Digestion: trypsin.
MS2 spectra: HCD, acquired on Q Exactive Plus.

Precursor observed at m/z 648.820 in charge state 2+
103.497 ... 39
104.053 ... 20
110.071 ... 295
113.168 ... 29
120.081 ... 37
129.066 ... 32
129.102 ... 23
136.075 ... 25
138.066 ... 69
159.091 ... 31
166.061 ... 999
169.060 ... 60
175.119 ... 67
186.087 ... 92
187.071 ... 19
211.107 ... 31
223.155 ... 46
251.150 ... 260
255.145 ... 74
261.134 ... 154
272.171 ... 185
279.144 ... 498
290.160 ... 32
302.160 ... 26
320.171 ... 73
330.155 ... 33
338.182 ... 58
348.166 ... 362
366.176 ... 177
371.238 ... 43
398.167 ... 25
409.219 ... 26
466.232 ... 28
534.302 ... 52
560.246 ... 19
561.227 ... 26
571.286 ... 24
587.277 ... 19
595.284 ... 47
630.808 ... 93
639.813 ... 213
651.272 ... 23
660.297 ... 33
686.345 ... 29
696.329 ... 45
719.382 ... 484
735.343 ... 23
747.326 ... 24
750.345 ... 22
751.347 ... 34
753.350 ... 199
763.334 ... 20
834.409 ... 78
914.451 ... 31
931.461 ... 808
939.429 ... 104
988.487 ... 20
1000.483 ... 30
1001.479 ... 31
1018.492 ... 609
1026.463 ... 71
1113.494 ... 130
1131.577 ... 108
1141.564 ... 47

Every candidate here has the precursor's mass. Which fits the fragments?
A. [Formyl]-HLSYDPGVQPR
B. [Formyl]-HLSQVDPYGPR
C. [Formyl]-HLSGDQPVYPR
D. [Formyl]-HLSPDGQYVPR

Candidate D: [Formyl]-HLSPDGQYVPR. A count of matched b and y ions gives 9 for A, 9 for B, 11 for C and 14 for D.

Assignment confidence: 0.90
Peak labels: 166.06 is b1, 931.46 is y8, 1018.49 is y9, 279.14 is b2, 719.38 is y6, 348.17 is b3-H2O, 110.07 is imm. H, 251.15 is a2, 639.81 is prec-H2O++, 272.17 is y2, 366.18 is b3, 261.13 is b2-H2O, 1131.58 is y10, 186.09 is int. GQ, 834.41 is y7, 255.15 is y2-NH3, 138.07 is a1, 175.12 is y1, 338.18 is a3, 534.30 is y4, 371.24 is y3, 660.30 is int. PDGQYV, 1001.48 is y9-H2O 13C, 1000.48 is y9-H2O, 466.23 is y8++, 561.23 is int. PDGQY, 398.17 is int. PDGQ, 136.08 is imm. Y, 735.34 is a7, 763.33 is b7, 560.25 is b5-H2O